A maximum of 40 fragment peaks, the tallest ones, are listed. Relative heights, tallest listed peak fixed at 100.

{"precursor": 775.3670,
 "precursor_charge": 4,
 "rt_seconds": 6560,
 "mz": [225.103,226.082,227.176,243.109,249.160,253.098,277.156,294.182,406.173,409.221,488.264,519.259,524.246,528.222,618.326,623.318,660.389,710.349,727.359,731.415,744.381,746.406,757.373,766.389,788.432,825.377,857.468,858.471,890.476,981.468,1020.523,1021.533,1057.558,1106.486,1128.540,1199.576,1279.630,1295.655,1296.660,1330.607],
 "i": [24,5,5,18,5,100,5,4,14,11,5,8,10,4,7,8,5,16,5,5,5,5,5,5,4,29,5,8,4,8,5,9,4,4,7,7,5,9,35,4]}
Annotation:
409.221,y3
524.246,y4
623.318,y5
710.349,y6
825.377,y7
981.468,y9
1128.540,y10
1199.576,y11
1330.607,y12
1106.486,y20²⁺
243.109,b2
406.173,b3
519.259,b4
618.326,b5
731.415,b6
788.432,b7
226.082,b2-NH3
Leading candidate: NQYLVLGVGTNWNGDHMAFGVN[Deamidated]SVDSFR (high, 99%)
Modifications: deamidation on N22 | Calculated monoisotopic mass: 3097.4352 Da | Matched intensity: 38% | Backbone bonds with an ion: 16 of 27 | Neutral mass: 3097.439 Da | Order not shown by the fragments: N1-Q2, G9-H16, G20-V21, S26-R28

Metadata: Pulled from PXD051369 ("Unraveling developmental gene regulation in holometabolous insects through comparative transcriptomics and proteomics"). Source organism: Bombyx mori. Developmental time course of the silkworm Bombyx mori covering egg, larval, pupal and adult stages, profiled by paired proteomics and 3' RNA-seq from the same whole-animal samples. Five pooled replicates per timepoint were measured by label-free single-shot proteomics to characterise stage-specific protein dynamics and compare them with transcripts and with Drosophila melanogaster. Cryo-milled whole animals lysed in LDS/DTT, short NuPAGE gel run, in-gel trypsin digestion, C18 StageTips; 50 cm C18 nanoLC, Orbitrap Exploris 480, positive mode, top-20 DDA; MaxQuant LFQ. Sample details: material: whole animal; time: pupa, day 3 post-pupation; stage: pupa. Proteins were proteolysed with trypsin. Spectra were recorded on Orbitrap Exploris 480 using HCD fragmentation.